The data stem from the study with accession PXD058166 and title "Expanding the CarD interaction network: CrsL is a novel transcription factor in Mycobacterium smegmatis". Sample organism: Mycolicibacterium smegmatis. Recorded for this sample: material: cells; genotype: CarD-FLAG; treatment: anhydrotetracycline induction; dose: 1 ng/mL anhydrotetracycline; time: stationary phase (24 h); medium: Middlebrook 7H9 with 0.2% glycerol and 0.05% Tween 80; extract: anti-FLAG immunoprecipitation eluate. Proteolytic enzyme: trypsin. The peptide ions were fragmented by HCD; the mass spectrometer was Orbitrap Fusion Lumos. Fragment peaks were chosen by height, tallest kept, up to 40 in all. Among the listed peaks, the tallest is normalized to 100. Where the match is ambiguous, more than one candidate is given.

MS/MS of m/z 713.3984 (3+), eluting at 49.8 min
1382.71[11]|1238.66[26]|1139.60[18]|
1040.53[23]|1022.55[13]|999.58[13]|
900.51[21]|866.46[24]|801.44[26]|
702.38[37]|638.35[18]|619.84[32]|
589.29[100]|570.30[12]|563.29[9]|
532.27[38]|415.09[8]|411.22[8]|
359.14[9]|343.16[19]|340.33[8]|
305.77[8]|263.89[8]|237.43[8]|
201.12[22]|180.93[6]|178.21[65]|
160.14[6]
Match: DINLDVGKGQVVVVLGPSGSGK
Estimated probability: 0.90
PTMs: none
Chemical formula: C93H160N26O31
Calculated mass: 2137.1743 Da
Precursor mass error: -0.4 ppm
Explained intensity: 65%
Backbone bonds with an ion: 8 of 21
Protein match: ABC-type polar-amino-acid transporter (MSMEI_2661, I7G996)
Residues the ladder does not order: D1-N3, L4-Q10, P17-K22
Interpreted peaks:
532.27	y6
589.29	y7
702.38	y8
801.44	y9
900.51	y10
999.58	y11
343.16	b3
1040.53	b10
1139.60	b11
570.30	b11(2+)
1238.66	b12
619.84	b12(2+)
201.12	a2